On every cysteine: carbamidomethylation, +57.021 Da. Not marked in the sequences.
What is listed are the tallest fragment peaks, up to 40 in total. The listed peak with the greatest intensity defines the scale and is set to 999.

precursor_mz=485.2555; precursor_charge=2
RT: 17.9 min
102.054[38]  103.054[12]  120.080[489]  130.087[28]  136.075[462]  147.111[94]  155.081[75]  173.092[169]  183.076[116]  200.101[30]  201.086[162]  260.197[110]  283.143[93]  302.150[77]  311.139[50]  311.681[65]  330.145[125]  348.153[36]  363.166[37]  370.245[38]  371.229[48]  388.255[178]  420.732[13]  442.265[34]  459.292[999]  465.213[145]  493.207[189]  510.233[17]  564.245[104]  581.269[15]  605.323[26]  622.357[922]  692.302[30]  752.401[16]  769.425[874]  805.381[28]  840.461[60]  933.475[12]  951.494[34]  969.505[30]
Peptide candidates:
  EAFYAQLK, probability 0.99
Modified residues: none; Molecular formula: C46H68N10O13; Monoisotopic mass: 968.4967 Da; Matched intensity: 94%; Cleavages seen: 7 of 7; Residues whose order the peaks leave open: none
Assignments:
m/z 102.054: a1
m/z 120.080: imm F
m/z 130.087: y1-NH3
m/z 136.075: imm Y
m/z 147.111: y1
m/z 173.092: a2
m/z 183.076: b2-H2O
m/z 200.101: internal AQ
m/z 201.086: b2
m/z 260.197: y2
m/z 283.143: internal FY-CO
m/z 311.139: internal FY
m/z 311.681: y5^2+
m/z 330.145: b3-H2O
m/z 348.153: b3
m/z 363.166: internal YAQ
m/z 370.245: y3-H2O
m/z 371.229: y3-NH3
m/z 388.255: y3
m/z 420.732: y7^2+
m/z 442.265: y4-NH3
m/z 459.292: y4
m/z 493.207: b4-H2O
m/z 510.233: internal FYAQ
m/z 564.245: b5-H2O
m/z 605.323: y5-NH3
m/z 622.357: y5
m/z 692.302: b6-H2O
m/z 752.401: y6-NH3
m/z 769.425: y6
m/z 805.381: b7-H2O
m/z 840.461: y7
m/z 969.505: prec

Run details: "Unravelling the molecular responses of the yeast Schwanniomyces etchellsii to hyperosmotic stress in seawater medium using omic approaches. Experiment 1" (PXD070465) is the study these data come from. Proteolysis: trypsin. Acquisition was done on TripleTOF 6600+.